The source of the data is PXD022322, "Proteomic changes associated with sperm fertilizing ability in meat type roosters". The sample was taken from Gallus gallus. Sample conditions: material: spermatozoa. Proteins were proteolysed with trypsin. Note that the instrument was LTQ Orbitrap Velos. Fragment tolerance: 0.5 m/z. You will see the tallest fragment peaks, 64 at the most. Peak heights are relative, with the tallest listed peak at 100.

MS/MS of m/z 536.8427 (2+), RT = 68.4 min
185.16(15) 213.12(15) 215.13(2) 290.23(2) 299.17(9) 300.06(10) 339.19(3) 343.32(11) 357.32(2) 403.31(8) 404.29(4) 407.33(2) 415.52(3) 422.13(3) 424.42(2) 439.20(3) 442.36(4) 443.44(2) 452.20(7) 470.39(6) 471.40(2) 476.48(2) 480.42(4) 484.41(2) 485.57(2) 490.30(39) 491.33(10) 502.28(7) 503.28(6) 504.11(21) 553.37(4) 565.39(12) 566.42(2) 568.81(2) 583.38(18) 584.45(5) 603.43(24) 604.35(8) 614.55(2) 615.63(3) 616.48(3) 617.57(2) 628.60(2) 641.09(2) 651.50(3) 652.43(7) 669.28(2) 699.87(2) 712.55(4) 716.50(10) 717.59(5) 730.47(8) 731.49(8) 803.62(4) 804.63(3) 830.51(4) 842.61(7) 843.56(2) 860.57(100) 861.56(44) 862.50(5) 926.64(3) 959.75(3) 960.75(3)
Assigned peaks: 860.57 y8 | 861.56 y8 isotope | 490.30 y4 | 603.43 y5 | 583.38 b6 | 213.12 b2 | 185.16 a2 | 565.39 b6-H2O | 343.32 y3 | 491.33 y4 isotope | 716.50 y6 | 604.35 y5 isotope | 730.47 b7 | 842.61 y8-H2O | 470.39 b5 | 584.45 b6 isotope | 717.59 y6 isotope | 480.42 y9++ | 712.55 b7-H2O | 442.36 a5 | 803.62 y7 | 959.75 y9 | 339.19 b4-H2O | 926.64 b9 | 471.40 b5 isotope | 566.42 b6-H2O isotope
Call: IVGSILFPVK (99%)
Molecular formula: C53H89N11O12; Monoisotopic mass: 1071.6692 Da; Precursor mass error: +1.5 ppm; Share of listed intensity explained: 70%; Bonds covered: 8 of 9; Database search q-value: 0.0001; Protein match: Zona pellucida-binding protein 1 (ZPBP1, Q6Q2W4); Residues: 34-43; Measured neutral mass: 1071.671 Da; Residues whose order the peaks leave open: P8-V9